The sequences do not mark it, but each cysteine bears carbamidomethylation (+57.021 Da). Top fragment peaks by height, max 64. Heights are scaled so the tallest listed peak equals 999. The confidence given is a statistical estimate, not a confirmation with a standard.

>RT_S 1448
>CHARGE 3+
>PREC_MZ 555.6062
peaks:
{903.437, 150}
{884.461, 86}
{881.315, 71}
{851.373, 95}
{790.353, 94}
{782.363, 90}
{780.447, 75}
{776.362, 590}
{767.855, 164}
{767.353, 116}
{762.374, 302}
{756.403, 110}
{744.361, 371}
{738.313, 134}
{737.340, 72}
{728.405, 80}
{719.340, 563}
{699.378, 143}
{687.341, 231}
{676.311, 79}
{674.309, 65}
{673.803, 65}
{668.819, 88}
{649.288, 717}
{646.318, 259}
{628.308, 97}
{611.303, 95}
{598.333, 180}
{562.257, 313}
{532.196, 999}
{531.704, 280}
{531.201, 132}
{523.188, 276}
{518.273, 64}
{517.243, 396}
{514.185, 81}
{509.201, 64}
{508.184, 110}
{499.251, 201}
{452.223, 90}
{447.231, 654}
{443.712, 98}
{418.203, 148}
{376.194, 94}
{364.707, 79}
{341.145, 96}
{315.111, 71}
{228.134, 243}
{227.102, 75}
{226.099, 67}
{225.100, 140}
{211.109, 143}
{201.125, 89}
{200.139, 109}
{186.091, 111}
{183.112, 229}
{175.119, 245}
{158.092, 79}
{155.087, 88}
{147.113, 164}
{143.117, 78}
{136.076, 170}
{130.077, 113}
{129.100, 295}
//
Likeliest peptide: INTDRGVM(+15.99)ISDGQSR (confidence 0.70) / INTDRGVM(+15.99)LSDGQSR (confidence 0.30)
The sequence fits with Ile and with Leu.
Neutral mass: 1663.797 Da
Fragment annotation under the best match:
158.092 y1-NH3
175.119 y1
183.112 internal-IS-H2O
200.139 a2
201.125 internal-IS
211.109 b2-NH3
228.134 b2
443.712 b8-NH3^2
447.231 y4
452.223 b8^2
562.257 y5
611.303 y11^2
649.288 y6
668.819 y12^2
687.341 y13-CH4SO^2
719.340 y13^2
728.405 a7
737.340 b14-NH3^2
744.361 y7-H2O
756.403 b7
762.374 y7
767.353 y14-H2O^2
767.855 y14-NH3^2
776.362 y14^2
903.437 b8

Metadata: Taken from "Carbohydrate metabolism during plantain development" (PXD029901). The sample comes from Musa AAB Group. Fruit pulp proteomes of two plantain banana cultivars were followed from bunch emergence to maturity to study starch and sugar synthesis and breakdown. Five plants per cultivar were sampled repeatedly, one fruit per plant, at successive weeks after bunch emergence (6 to 12 weeks analysed by proteomics), combined with metabolite quantification and flux modelling. The sample: material: fruit pulp; extract: phenol extraction, ammonium acetate precipitation, tryptic digest. Enzyme: trypsin. The mass spectrometer was Q Exactive.